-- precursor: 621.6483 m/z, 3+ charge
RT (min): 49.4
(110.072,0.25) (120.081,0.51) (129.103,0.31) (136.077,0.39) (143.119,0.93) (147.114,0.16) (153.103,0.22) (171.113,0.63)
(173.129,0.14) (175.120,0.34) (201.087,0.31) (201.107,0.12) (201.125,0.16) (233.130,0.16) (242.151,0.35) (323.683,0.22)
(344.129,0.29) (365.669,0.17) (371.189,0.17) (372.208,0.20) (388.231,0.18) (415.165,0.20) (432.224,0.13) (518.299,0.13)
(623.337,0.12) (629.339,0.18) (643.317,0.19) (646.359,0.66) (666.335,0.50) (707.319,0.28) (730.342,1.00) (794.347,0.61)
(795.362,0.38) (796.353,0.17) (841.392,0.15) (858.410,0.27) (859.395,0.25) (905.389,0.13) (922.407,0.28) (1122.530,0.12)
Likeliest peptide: GLAEVGLTSLQSGM[+15.9949]DNVR (0.99)
Chemical formula: C76H131N23O29S
Calculated mass: 1861.9204 Da
Mass error: +1.4 ppm
Backbone bonds with an ion: 8 of 17
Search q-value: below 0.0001
Observed mass: 1861.923 Da
Residues whose order the peaks leave open: G1-L2, E4-T8, S9-L10, G13-D15, N16-V17
Marked peaks:
143.119  a2
153.103  b2-H2O
171.113  b2
175.120  y1
242.151  b3
388.231  y3
643.317  y6-CH4SO
707.319  y6
794.347  y7
858.410  y8-CH4SO
905.389  y8-NH3
922.407  y8
1122.530  y10

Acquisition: The proteins had been digested by trypsin. Fragmentation used: HCD.